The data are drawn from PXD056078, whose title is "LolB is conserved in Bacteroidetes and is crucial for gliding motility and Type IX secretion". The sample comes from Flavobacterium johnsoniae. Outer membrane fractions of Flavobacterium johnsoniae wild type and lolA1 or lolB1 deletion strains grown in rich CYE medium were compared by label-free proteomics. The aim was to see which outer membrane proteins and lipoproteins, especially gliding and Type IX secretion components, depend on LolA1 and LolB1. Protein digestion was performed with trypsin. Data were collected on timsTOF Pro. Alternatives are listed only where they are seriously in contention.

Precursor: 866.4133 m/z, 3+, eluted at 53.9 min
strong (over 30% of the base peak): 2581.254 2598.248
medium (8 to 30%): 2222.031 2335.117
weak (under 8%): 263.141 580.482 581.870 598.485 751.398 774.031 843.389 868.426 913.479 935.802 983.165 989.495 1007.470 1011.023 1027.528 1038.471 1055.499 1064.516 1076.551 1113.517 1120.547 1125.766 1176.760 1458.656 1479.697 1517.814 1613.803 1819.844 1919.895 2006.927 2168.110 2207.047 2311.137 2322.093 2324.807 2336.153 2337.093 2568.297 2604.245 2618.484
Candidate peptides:
1) YVINTSTNNIIGNINPDWIGGIR and an iron(III) ion in place of three protons (+52.911 Da), position not fixed by the fragments, 30%
Assigned peaks:
y_17: 1919.895
y_18: 2006.927
y_20: 2222.031
y_21: 2335.117
b_2: 263.141
b_9: 1007.470
b_10: 1120.547
b_14: 1517.814
b_15-H2O: 1613.803